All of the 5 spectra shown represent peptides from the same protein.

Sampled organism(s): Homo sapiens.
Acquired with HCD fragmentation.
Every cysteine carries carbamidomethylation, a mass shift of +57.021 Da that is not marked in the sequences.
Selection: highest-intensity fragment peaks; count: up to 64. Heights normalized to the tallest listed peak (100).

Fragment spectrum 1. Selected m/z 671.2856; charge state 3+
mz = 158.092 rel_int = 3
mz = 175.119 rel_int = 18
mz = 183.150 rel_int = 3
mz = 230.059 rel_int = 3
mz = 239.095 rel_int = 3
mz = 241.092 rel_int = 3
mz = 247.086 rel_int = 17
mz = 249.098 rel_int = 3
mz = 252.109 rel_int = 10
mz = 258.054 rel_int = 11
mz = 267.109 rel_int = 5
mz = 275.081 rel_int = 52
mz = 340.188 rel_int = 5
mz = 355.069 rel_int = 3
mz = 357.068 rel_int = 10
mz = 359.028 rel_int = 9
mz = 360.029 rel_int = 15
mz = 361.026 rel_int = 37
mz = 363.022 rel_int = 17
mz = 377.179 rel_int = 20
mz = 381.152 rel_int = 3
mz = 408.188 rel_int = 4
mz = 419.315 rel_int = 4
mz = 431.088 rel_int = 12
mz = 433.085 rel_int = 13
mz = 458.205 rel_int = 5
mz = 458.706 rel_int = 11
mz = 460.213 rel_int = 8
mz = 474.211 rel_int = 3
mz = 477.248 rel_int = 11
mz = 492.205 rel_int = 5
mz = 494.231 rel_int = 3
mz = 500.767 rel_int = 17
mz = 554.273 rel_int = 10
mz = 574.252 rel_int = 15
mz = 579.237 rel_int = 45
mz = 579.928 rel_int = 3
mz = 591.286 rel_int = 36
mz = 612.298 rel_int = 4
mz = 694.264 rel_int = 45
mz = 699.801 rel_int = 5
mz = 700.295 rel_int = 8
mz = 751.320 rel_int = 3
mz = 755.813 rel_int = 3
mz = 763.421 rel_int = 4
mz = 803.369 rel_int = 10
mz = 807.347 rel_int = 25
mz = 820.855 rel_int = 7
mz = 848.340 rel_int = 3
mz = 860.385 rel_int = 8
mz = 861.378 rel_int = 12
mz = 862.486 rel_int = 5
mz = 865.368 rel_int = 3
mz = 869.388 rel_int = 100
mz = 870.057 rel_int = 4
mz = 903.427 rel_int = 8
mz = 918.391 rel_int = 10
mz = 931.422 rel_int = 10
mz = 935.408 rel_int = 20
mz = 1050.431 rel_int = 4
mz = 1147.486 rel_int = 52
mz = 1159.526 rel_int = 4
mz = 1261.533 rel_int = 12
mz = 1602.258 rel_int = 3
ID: NCPLEHNPDQLDSDSDR - 99%
Interpreted peaks:
| m/z | ion |
|---|---|
| 158.092 | y1-NH3 |
| 175.119 | y1 |
| 247.086 | a2 |
| 249.098 | internal EH-H2O |
| 252.109 | internal HN |
| 258.054 | b2-NH3 |
| 267.109 | internal EH |
| 275.081 | b2 |
| 340.188 | internal PLE |
| 377.179 | y3 |
| 381.152 | internal EHN |
| 477.248 | internal PLEH |
| 492.205 | y4 |
| 574.252 | y10++ |
| 579.237 | y5 |
| 579.928 | y15+++ |
| 591.286 | internal PLEHN |
| 694.264 | y6 |
| 699.801 | y12++ |
| 751.320 | b6 |
| 755.813 | y13-NH3++ |
| 807.347 | y7 |
| 820.855 | y14++ |
| 848.340 | b7-NH3 |
| 860.385 | y15-H2O++ |
| 865.368 | b7 |
| 869.388 | y15++ |
| 935.408 | y8 |
| 1050.431 | y9 |
| 1147.486 | y10 |
| 1261.533 | y11 |

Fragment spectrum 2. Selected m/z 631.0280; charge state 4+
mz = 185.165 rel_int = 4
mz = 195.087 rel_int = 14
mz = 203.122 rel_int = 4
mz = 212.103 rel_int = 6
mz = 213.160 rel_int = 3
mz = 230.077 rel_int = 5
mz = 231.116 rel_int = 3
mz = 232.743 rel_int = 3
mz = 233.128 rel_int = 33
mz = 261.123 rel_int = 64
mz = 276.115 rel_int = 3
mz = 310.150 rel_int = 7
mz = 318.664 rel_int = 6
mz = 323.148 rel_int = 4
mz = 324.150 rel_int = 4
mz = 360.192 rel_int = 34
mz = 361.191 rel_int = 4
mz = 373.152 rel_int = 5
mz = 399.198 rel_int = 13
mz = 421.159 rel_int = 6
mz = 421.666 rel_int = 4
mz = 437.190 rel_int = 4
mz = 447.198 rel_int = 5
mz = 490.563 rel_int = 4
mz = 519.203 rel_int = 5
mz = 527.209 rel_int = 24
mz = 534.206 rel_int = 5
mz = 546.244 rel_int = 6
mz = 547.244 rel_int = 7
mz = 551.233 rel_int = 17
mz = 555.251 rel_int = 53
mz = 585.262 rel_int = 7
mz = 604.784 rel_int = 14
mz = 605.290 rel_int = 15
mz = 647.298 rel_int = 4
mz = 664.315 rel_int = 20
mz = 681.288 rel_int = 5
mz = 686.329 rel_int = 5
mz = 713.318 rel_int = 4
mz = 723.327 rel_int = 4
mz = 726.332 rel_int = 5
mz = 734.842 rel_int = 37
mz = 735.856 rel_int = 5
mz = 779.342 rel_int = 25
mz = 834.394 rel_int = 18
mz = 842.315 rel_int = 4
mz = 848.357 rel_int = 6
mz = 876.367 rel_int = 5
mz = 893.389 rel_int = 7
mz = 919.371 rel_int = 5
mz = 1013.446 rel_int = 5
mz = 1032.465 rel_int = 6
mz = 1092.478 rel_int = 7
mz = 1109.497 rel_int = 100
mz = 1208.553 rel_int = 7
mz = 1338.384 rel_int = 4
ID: GHQNNLDNCPYVPNANQADHDK - 99%
Interpreted peaks:
| m/z | ion |
|---|---|
| 195.087 | b2 |
| 212.103 | internal PN |
| 230.077 | internal DN |
| 233.128 | internal PY-CO |
| 261.123 | internal PY |
| 276.115 | b5++ |
| 323.148 | b3 |
| 324.150 | b6-NH3++ |
| 360.192 | internal PYV |
| 399.198 | y3 |
| 437.190 | b4 |
| 447.198 | b8++ |
| 527.209 | b9++ |
| 534.206 | b5-NH3 |
| 546.244 | y10-H2O++ |
| 551.233 | b5 |
| 555.251 | y10++ |
| 585.262 | y5 |
| 604.784 | y11++ |
| 605.290 | y11++ isotope |
| 647.298 | b6-NH3 |
| 664.315 | b6 |
| 713.318 | y6 |
| 726.332 | y13-NH3++ |
| 734.842 | y13++ |
| 779.342 | b7 |
| 876.367 | b8-NH3 |
| 893.389 | b8 |
| 1092.478 | y10-NH3 |
| 1109.497 | y10 |
| 1208.553 | y11 |

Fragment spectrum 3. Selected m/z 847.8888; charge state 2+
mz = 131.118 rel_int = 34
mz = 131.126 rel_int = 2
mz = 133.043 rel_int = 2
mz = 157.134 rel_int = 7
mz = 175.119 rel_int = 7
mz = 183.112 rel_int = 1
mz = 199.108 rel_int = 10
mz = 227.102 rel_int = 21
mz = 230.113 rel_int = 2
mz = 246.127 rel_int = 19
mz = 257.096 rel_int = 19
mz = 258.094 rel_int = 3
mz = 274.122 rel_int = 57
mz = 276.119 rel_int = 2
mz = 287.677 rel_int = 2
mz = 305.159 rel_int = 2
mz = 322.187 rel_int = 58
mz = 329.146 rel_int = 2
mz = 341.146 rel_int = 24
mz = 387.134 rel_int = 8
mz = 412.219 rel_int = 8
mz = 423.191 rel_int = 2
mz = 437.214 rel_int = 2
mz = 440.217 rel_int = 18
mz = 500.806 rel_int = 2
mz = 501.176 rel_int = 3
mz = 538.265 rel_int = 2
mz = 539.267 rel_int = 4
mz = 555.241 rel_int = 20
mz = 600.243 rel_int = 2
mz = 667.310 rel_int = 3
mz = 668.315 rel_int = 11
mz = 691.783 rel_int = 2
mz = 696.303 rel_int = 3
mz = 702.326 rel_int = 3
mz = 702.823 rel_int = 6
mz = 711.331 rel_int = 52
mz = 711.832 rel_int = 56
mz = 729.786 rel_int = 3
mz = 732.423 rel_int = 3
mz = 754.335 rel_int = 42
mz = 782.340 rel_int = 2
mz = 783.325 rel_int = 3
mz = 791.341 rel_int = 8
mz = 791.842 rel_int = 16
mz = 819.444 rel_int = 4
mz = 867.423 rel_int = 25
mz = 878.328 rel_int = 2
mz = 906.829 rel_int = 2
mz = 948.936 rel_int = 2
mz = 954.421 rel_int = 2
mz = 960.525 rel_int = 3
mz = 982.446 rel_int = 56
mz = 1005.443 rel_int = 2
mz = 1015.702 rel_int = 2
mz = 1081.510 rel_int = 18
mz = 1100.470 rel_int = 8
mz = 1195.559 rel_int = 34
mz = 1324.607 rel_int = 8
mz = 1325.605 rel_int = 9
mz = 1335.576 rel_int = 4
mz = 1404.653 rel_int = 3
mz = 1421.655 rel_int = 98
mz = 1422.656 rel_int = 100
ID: ICPENVDISETDFR - 99%
Interpreted peaks:
| m/z | ion |
|---|---|
| 133.043 | immonium C(cam) |
| 175.119 | y1 |
| 199.108 | internal PE-CO |
| 227.102 | internal PE |
| 246.127 | a2 |
| 274.122 | b2 |
| 305.159 | y2-NH3 |
| 322.187 | y2 |
| 329.146 | internal NVD |
| 341.146 | internal PEN |
| 387.134 | internal CPE |
| 437.214 | y3 |
| 501.176 | internal CPEN |
| 538.265 | y4 |
| 555.241 | internal PENVD |
| 667.310 | y5 |
| 696.303 | b6-NH3 |
| 702.326 | y12-H2O++ |
| 702.823 | y12-NH3++ |
| 711.331 | y12++ |
| 711.832 | y12++ isotope |
| 754.335 | y6 |
| 782.340 | y13-H2O++ |
| 791.341 | y13++ |
| 867.423 | y7 |
| 982.446 | y8 |
| 1081.510 | y9 |
| 1195.559 | y10 |
| 1324.607 | y11 |
| 1325.605 | y11 isotope |
| 1421.655 | y12 |
| 1422.656 | y12 isotope |

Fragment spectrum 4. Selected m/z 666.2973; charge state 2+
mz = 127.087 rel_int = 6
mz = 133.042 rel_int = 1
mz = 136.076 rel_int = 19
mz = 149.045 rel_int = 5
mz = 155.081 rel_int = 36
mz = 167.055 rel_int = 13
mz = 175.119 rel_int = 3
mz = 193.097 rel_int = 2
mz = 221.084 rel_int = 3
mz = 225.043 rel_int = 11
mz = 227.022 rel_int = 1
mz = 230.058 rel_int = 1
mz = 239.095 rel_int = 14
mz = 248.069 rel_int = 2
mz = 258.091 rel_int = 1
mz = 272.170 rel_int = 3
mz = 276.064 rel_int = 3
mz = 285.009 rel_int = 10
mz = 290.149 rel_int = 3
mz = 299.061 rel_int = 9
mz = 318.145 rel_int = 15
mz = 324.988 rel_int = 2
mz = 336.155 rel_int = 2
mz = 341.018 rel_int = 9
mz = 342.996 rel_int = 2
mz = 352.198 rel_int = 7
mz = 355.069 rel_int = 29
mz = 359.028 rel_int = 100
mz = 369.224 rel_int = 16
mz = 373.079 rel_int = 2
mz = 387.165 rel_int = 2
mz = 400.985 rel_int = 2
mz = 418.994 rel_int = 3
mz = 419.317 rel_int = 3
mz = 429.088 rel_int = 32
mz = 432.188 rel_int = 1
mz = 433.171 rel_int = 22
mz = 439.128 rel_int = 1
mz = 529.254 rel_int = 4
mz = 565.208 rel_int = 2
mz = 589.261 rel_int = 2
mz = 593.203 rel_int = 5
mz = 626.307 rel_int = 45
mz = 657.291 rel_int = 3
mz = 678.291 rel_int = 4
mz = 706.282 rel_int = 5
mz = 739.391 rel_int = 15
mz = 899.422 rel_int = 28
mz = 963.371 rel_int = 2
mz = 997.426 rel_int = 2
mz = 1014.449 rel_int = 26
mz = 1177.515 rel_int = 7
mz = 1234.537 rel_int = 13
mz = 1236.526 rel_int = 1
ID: PGYN[Deamidated]CLPCPPR - 99%
Interpreted peaks:
| m/z | ion |
|---|---|
| 127.087 | a2 |
| 133.042 | immonium C(cam) |
| 136.076 | immonium Y |
| 155.081 | b2 |
| 175.119 | y1 |
| 248.069 | internal N[Deamidated]C-CO |
| 258.091 | internal PC |
| 272.170 | y2 |
| 276.064 | internal N[Deamidated]C |
| 290.149 | a3 |
| 318.145 | b3 |
| 352.198 | y3-NH3 |
| 369.224 | y3 |
| 433.171 | b4 |
| 439.128 | internal YN[Deamidated]C |
| 529.254 | y4 |
| 565.208 | a5 |
| 589.261 | y9++ |
| 593.203 | b5 |
| 626.307 | y5 |
| 657.291 | precursor-H2O++ |
| 678.291 | a6 |
| 706.282 | b6 |
| 739.391 | y6 |
| 899.422 | y7 |
| 963.371 | b8 |
| 997.426 | y8-NH3 |
| 1014.449 | y8 |
| 1177.515 | y9 |
| 1234.537 | y10 |

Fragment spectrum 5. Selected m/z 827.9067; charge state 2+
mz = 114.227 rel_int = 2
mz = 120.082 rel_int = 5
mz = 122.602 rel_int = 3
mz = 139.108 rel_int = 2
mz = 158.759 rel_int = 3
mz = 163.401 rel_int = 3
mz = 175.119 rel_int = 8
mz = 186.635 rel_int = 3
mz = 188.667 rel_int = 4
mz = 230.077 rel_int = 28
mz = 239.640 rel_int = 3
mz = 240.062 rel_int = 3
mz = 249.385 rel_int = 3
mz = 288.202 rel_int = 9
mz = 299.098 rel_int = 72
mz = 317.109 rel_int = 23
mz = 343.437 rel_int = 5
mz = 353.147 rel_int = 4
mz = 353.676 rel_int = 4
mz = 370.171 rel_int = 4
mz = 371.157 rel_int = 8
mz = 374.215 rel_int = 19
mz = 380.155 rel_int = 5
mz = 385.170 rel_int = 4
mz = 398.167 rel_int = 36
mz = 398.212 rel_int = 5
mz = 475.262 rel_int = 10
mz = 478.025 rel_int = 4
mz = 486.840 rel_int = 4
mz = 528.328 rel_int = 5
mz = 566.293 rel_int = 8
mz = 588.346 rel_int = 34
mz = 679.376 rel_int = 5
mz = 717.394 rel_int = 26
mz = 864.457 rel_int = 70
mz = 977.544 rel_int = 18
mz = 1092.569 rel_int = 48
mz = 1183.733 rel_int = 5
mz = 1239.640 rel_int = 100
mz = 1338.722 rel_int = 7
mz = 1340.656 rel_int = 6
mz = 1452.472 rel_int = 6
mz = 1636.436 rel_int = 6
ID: DNSVFDIFELTGAAR - 99%
Interpreted peaks:
| m/z | ion |
|---|---|
| 120.082 | immonium F |
| 175.119 | y1 |
| 230.077 | b2 |
| 299.098 | b3-H2O |
| 317.109 | b3 |
| 374.215 | y4 |
| 398.167 | b4-H2O |
| 475.262 | y5 |
| 588.346 | y6 |
| 717.394 | y7 |
| 864.457 | y8 |
| 977.544 | y9 |
| 1092.569 | y10 |
| 1239.640 | y11 |

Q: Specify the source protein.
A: Thrombospondin-1 (THBS1, P07996).

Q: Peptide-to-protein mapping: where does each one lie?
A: DNSVFDIFELTGAAR (27-41), PGYNCLPCPPR (613-623), NCPLEHNPDQLDSDSDR (835-851), GHQNNLDNCPYVPNANQADHDK (866-887), ICPENVDISETDFR (945-958).

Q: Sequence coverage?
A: 79 of 1170 residues; coverage 7%.